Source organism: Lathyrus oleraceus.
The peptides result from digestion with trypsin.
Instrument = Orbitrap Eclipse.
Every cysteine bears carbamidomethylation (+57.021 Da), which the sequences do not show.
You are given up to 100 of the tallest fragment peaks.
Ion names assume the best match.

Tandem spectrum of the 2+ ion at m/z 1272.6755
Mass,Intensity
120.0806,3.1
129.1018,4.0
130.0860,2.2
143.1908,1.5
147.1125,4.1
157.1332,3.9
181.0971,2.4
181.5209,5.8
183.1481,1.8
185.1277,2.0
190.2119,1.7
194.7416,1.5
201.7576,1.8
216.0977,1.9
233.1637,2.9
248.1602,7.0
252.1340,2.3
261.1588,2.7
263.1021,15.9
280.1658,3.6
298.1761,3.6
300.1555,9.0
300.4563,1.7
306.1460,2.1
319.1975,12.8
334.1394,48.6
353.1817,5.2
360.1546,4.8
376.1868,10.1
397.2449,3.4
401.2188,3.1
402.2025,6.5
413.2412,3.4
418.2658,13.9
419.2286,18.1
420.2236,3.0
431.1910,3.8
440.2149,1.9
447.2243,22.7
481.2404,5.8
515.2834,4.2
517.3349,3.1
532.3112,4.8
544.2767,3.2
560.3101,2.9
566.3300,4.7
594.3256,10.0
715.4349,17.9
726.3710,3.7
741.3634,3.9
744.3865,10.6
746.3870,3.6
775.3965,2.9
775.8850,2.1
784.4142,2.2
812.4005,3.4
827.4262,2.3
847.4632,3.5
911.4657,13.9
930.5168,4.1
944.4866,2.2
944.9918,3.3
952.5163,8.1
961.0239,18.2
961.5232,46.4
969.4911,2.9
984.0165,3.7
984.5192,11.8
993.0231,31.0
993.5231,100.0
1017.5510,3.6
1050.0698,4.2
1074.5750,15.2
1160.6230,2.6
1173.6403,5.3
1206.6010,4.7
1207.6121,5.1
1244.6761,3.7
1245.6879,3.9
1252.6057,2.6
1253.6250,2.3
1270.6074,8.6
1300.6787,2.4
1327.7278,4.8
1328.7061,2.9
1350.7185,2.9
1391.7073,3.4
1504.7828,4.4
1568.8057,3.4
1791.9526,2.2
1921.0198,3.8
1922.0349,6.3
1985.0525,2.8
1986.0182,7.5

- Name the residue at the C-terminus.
  It is lysine (K).

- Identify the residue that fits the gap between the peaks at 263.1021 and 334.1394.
  Subtraction gives 71.0373, which matches the residue mass of alanine (A) (71.0371).

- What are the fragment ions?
  147.1125 is y1; 248.1602 is y2; 319.1975 is y3; 418.2658 is y4; 517.3349 is y5; 715.4349 is y7; 930.5168 is y9; 1017.5510 is y10; 1074.5750 is y11; 1173.6403 is y12; 1244.6761 is y13; 1391.7073 is y14; 1504.7828 is y15; 944.4866 is y20^2; 1985.0525 is y21; 993.0231 is y21^2; 263.1021 is b2; 334.1394 is b3; 447.2243 is b4; 560.3101 is b5; 969.4911 is b10; 1300.6787 is b13; 129.1018 is y1-H2O; 130.0860 is y1-NH3; 1327.7278 is y14-CH4SO; 744.3865 is y15-NH3^2; 961.0239 is y21-CH4SO^2; 984.0165 is y21-H2O^2; 984.5192 is y21-NH3^2; 306.1460 is a3; 419.2286 is a4; 532.3112 is a5; 216.0977 is int(GTG); 252.1340 is int(PPG); 280.1658 is int(PTV-H2O); 298.1761 is int(PTV); 300.1555 is int(DAI); 353.1817 is int(PPGT); 397.2449 is int(PTVV); 413.2412 is int(DAIL); 481.2404 is int(PPGTGA); 120.0806 is imm. F; 944.9918 is y20^2 iso1; 1245.6879 is y13 iso1

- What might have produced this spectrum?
  1. FDAILPPGTGAIM[Oxidation]AVGSSQPTVVATK | 0.99

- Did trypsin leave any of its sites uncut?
  Zero missed sites.

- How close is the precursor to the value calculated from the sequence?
  m/z calculated: 1272.6725. Resulting error: +2.3 ppm.